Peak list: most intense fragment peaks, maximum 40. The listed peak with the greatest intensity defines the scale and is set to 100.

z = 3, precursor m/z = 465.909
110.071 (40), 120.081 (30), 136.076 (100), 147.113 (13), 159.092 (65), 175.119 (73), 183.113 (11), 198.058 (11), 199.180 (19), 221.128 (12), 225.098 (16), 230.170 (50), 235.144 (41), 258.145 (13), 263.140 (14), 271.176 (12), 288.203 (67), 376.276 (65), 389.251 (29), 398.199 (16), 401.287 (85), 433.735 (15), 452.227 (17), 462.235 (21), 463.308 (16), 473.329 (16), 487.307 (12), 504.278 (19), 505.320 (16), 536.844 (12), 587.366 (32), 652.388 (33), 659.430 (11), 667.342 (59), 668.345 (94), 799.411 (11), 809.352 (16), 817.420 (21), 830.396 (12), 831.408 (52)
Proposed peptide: VSHQAGDNWLIR
Estimated confidence: 0.90
PTMs: none
Calculated monoisotopic mass: 1394.7055 Da
Intensity explained: 33%
Precursor neutral mass: 1394.705 Da
Explained peaks: 175.119 [y1]; 288.203 [y2]; 401.287 [y3]; 587.366 [y4]; 452.227 [b4]; 809.352 [b8]; 271.176 [y2-NH3]; 799.411 [y6-NH3]; 110.071 [imm. H]; 159.092 [imm. W]

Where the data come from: The sample was sourced from Felis catus. Enzyme: trypsin. Spectrometer: Orbitrap Fusion Lumos.